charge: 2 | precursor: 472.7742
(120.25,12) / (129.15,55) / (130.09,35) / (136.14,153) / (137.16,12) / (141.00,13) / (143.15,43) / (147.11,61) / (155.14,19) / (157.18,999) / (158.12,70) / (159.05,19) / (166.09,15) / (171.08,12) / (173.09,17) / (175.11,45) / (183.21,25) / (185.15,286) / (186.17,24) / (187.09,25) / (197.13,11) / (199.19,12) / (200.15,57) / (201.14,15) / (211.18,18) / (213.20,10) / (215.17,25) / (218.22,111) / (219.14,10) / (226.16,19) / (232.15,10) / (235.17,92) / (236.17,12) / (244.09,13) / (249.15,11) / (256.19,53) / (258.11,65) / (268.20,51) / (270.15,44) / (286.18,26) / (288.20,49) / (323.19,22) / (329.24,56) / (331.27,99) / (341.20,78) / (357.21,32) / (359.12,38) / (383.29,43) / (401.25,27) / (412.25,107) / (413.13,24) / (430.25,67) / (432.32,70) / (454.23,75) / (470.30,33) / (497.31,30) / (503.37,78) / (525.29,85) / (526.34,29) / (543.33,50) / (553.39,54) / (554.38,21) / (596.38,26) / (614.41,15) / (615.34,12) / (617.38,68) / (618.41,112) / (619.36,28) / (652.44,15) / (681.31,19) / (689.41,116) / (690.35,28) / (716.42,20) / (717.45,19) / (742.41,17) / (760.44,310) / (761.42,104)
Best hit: AIAADATLAK, probability 99%
Mods: none
Backbone bonds with an ion: 8 of 9
Order not fixed by the main ion series: A1-I2
What each peak is: 147.11 = y1 +K | 218.22 = y2 +A | 331.27 = y3 +L | 432.32 = y4 +T | 503.37 = y5 +A | 618.41 = y6 +D | 689.41 = y7 +A | 760.44 = y8 +A | 185.15 = b2 +AI | 256.19 = b3 +A | 129.15 = y1-H2O | 200.15 = y2-H2O | 596.38 = b7-H2O | 157.18 = a2 | 619.36 = y6 iso1 | 690.35 = y7 iso1 | 761.42 = y8 iso1

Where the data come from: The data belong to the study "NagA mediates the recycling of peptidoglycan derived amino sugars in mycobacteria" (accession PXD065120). This one is from Mycolicibacterium smegmatis. Experimental condition: material: whole cells; medium: Middlebrook 7H9; time: mid-exponential phase (OD600 0.8); genotype: wild type. The protease here was trypsin. What were the spectra measured on? Orbitrap Fusion. Fragment masses are of low resolution, good to about 0.5 m/z.